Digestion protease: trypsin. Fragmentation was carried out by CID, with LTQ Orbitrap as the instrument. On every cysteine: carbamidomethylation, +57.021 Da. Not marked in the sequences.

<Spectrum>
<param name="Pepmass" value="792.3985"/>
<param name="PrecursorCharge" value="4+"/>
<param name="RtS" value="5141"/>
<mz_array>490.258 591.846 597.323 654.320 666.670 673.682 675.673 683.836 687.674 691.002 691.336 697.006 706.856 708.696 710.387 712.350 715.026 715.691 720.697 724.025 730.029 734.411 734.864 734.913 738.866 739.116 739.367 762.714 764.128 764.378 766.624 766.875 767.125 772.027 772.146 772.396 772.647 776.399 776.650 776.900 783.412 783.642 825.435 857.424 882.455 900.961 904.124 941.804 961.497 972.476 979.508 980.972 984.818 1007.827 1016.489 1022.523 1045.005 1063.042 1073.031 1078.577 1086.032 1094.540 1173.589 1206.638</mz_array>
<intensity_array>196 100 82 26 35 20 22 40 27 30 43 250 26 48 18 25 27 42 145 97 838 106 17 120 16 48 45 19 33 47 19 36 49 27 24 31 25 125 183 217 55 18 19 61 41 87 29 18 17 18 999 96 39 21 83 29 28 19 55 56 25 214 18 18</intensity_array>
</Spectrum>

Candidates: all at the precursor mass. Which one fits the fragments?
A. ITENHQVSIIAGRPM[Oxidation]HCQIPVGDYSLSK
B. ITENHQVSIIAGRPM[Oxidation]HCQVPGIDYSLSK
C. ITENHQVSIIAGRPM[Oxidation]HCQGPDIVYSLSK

The peptide is ITENHQVSIIAGRPM[Oxidation]HCQVPGIDYSLSK (B). The b and y ion matches total 18 for A, 24 for B and 17 for C.

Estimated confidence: confident, 99%
Fragment matches: 490.258 (y9++); 597.323 (y5+); 654.320 (b17+++); 683.836 (y12++); 697.006 (b18+++); 710.387 (b13++); 712.350 (y6+); 715.691 (y19+++); 730.029 (b19+++); 738.866 (y26++++); 739.116 (y26++++ 13C); 739.367 (y26++++ 13C2); 764.128 (y27++++); 764.378 (y27++++ 13C); 776.399 (prec-CH4SO++++); 776.650 (prec-CH4SO++++ 13C); 776.900 (prec-CH4SO++++ 13C2); 825.435 (y7+); 857.424 (b23+++); 882.455 (y8+); 900.961 (b16++); 941.804 (y25+++); 961.497 (y9-H2O+); 979.508 (y9+); 980.972 (b17++); 984.818 (y26+++); 1016.489 (y18++); 1022.523 (b9+); 1045.005 (b18++); 1073.031 (y19++); 1078.577 (y10+); 1086.032 (b19-NH3++); 1094.540 (b19++); 1206.638 (b11+)